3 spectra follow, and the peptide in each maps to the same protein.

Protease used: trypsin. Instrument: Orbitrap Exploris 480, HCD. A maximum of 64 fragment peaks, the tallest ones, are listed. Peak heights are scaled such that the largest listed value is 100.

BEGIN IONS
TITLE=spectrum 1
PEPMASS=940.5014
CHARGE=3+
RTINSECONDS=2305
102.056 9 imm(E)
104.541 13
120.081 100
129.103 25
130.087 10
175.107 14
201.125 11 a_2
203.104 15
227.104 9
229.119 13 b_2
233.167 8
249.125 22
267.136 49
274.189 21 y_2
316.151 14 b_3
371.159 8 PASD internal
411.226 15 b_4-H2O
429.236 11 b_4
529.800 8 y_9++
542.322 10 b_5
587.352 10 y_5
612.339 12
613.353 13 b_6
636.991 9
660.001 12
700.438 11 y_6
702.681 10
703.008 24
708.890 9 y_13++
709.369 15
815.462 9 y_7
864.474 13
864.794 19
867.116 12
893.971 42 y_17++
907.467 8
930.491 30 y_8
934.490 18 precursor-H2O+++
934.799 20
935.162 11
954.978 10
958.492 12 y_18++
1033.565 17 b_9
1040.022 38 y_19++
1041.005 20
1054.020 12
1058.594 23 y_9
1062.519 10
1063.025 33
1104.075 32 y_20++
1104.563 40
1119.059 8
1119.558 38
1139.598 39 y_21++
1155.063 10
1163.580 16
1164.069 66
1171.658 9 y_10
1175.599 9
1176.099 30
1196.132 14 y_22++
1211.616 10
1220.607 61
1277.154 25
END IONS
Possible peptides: {"VESLLAKYEPASDASSLKDDILAEVR": "high, 99%"}

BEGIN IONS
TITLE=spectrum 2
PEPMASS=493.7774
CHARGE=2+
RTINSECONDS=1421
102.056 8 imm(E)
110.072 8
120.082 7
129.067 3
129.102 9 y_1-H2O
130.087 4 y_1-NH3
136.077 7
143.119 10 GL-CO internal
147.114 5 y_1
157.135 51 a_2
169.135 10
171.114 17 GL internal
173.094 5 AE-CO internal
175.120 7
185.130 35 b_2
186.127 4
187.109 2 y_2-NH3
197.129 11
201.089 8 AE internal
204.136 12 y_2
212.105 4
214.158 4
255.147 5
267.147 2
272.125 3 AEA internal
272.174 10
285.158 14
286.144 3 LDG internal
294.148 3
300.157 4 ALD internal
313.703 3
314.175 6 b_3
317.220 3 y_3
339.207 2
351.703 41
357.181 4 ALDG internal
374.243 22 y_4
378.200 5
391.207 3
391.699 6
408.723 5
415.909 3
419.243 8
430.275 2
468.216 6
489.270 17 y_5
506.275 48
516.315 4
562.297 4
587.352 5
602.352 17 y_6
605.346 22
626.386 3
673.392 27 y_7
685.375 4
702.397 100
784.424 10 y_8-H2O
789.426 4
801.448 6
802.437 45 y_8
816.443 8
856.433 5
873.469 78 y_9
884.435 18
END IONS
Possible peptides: {"LAEALDGLGK": "fairly high, 90%"}

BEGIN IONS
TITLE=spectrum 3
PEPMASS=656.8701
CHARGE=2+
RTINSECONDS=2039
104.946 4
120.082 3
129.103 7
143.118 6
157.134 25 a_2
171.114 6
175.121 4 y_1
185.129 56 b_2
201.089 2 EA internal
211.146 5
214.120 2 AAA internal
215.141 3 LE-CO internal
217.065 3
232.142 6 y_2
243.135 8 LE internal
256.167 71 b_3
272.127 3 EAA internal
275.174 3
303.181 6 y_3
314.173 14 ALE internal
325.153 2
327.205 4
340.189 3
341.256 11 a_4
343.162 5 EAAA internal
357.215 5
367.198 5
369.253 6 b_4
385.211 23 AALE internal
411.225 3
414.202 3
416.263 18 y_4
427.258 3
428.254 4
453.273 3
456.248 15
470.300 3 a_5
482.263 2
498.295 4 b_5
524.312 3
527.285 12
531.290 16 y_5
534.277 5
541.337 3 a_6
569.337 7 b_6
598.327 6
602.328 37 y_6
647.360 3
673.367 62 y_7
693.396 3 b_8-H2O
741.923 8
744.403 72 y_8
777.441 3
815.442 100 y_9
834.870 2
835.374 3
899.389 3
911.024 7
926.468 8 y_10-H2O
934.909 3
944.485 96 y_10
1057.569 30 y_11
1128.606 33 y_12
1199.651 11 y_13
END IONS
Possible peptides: {"IAALEAAAADLAGR": "high, 99%"}

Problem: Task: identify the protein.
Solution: Uncharacterized protein (C3Y92_19130, A0A4P6HUQ9, Solidesulfovibrio carbinolicus).

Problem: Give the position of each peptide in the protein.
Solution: IAALEAAAADLAGR (411-424), VESLLAKYEPASDASSLKDDILAEVR (453-478), LAEALDGLGK (596-605).

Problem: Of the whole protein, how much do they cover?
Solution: Out of 790 residues, 50; that is 6%.